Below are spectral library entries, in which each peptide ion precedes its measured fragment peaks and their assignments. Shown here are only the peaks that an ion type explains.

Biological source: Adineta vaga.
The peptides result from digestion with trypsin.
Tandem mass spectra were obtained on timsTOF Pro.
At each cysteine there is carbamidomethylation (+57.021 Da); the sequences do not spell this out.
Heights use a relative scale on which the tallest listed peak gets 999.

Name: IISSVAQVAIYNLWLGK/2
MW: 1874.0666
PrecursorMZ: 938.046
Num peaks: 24
345.178 82 int. SSVA
373.246 51 a4
401.242 169 b4
482.299 217 b5-H2O
500.308 86 b5
503.301 175 y4
571.347 86 b6
616.387 99 y5
679.875 65 y12-NH3²⁺
680.381 101 y12-NH3²⁺ isotope
699.400 99 b7
730.426 280 y6
780.462 179 b8-H2O
798.477 127 b8
869.495 49 b9
872.491 87 y16-H2O²⁺
893.486 334 y7
1006.570 179 y8
1060.598 67 y9-NH3
1077.611 999 y9
1176.673 369 y10
1304.722 144 y11
1375.776 240 y12
1376.777 290 y12 isotope
Confidence: 0.99

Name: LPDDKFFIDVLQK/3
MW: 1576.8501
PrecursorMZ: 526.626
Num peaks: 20
257.161 44 y2-H2O
328.113 46 int. PDD
423.245 42 y7-NH3²⁺
432.225 83 b7²⁺
487.322 97 y4
488.933 241 y12³⁺
602.359 612 y5
603.274 115 int. PDDKF
698.357 50 b6-H2O
715.432 108 y6
716.369 101 b6
750.350 140 int. PDDKFF
844.484 46 y7-H2O
862.505 242 y7
1009.569 178 y8
1137.670 107 y9
1190.600 77 b10
1252.693 188 y10
1367.725 439 y11
1464.777 999 y12
Confidence: 0.99

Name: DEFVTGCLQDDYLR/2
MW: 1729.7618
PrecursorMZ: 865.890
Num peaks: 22
217.083 70 a2
245.078 168 b2
392.146 659 b3
451.268 73 y3
463.217 66 a4
491.215 333 b4
566.293 101 y4
574.250 70 b5-H2O
592.262 276 b5
649.282 69 b6
670.314 141 y11²⁺
681.320 208 y5
743.854 198 y12²⁺
809.315 82 b7
809.378 304 y6
922.465 248 y7
1082.496 239 y8
1139.514 605 y9
1240.562 999 y10
1339.628 253 y11
1340.633 261 y11 isotope
1468.694 62 y12-H2O
Confidence: 0.99

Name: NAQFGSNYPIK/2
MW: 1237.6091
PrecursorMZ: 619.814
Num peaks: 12
297.121 46 b3-NH3
314.150 148 b3
357.251 342 y3
520.316 130 y4
634.355 77 y5
721.386 147 y6
778.409 936 y7
908.464 109 y8-NH3
925.477 999 y8
1035.528 240 y9-H2O
1036.520 364 y9-NH3
1053.538 279 y9
Confidence: 0.99

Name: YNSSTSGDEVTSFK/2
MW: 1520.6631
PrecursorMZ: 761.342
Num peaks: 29
250.119 43 a2
261.088 55 b2-NH3
278.113 214 b2
347.138 43 b3-H2O
365.146 106 b3
381.215 47 y3
434.166 67 b4-H2O
435.151 31 b4-NH3
452.173 62 b4
482.268 101 y4
535.220 69 b5-H2O
536.199 28 b5-NH3
553.223 32 b5
581.332 103 y5
622.240 101 b6-H2O
640.260 57 b6
671.299 44 y13-NH3²⁺
710.372 128 y6
825.399 63 y7
882.421 387 y8
969.452 610 y9
1040.429 37 b10
1052.494 48 y10-H2O
1070.501 428 y10
1157.535 346 y11
1244.563 143 y12
1245.570 202 y12 isotope
1358.604 77 y13
1521.673 999 precursor
Confidence: 0.99

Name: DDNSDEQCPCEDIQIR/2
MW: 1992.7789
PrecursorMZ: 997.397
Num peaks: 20
288.203 27 y2
416.263 144 y3
432.132 27 b4
529.155 35 b5-H2O
529.345 59 y4
547.167 74 b5
644.372 155 y5
658.190 56 b6-H2O
773.413 38 y6
804.262 189 b7
936.299 53 a8
964.295 259 b8
988.383 67 precursor-H2O²⁺
1030.497 801 y8
1190.531 258 y9
1318.588 78 y10
1350.420 51 b11
1631.692 24 y13-H2O
1649.688 49 y13
1993.787 999 precursor
Confidence: 0.99